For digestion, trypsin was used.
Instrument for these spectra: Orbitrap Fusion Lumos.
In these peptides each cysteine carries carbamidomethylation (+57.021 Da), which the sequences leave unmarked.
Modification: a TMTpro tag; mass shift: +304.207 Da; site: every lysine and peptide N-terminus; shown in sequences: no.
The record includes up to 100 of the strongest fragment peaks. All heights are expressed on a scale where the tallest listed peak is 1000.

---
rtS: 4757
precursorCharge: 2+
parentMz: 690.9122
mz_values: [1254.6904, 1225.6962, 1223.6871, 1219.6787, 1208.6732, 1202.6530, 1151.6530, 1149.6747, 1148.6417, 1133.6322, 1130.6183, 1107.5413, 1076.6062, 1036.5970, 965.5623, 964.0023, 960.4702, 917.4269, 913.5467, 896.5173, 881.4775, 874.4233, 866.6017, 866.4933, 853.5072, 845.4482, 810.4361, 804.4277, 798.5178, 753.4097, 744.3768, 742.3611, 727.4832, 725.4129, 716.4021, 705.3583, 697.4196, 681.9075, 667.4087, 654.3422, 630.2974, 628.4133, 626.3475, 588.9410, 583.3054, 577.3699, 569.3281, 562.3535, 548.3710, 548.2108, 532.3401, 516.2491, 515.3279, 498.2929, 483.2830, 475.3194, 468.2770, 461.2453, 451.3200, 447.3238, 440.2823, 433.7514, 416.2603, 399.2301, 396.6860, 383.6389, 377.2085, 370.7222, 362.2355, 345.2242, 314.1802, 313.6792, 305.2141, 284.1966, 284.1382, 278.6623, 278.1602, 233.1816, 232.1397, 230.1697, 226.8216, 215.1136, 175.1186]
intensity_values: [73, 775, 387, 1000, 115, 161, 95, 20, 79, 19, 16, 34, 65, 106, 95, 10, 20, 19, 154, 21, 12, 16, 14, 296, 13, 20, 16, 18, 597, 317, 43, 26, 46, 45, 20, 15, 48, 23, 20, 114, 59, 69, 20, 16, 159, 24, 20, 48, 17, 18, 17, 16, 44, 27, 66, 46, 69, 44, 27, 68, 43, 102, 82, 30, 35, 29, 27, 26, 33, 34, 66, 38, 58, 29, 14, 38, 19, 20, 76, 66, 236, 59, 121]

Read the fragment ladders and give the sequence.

The precursor's neutral mass is 1379.810 Da, given m/z 690.9122 and charge 2+.

The y ladder begins at 19.018 (water plus a proton) and is read from the C-terminus:
y1 175.1186: +156.1008 = R
y2 232.1397: +57.0211 = G
y3 345.2242: +113.0845 = L/I
y4 416.2603: +71.0361 = A
y5 515.3279: +99.0676 = V
y6 628.4133: +113.0854 = L/I
y7 727.4832: +99.0699 = V
y8 798.5178: +71.0346 = A
y9 913.5467: +115.0289 = D
Intact peptide (MH+) less the final y ion: 467.27 = Y with the terminal +304.21

b ions, from the N-terminus, starting at a proton (1.007):
b1 468.2770: +467.2697 = Y with the terminal +304.21
b2 583.3054: +115.0284 = D
b3 654.3422: +71.0368 = A
b4 753.4097: +99.0675 = V
b5 866.4933: +113.0836 = L/I
b6 965.5623: +99.0690 = V
b7 1036.5970: +71.0347 = A
b8 1149.6747: +113.0777 = L/I
Between the last b ion and the whole peptide (MH+ - H2O): 213.13 = a gap that could be G + R

Peptide match YDAVLVAIGR; calc. mass 1379.810 Da. These steps cannot tell L from I.

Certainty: 99%
Peaks accounted for:
175.1186 y1
215.1136 y2-NH3
232.1397 y2
284.1966 int. AVL
305.2141 whole tag
345.2242 y3
399.2301 y4-NH3
416.2603 y4
440.2823 a1
468.2770 b1
515.3279 y5
583.3054 b2
626.3475 a3
628.4133 y6
654.3422 b3
681.9075 p-H2O^2
725.4129 a4
727.4832 y7
753.4097 b4
798.5178 y8
866.4933 b5
896.5173 y9-NH3
913.5467 y9
965.5623 b6
1036.5970 b7
1149.6747 b8
Likely interfering peptide: HNALLIFDEVQTGVGR (3+, m/z 691.72): y7 716.4021, y8 845.4482, y9 960.4702, y10 1107.5413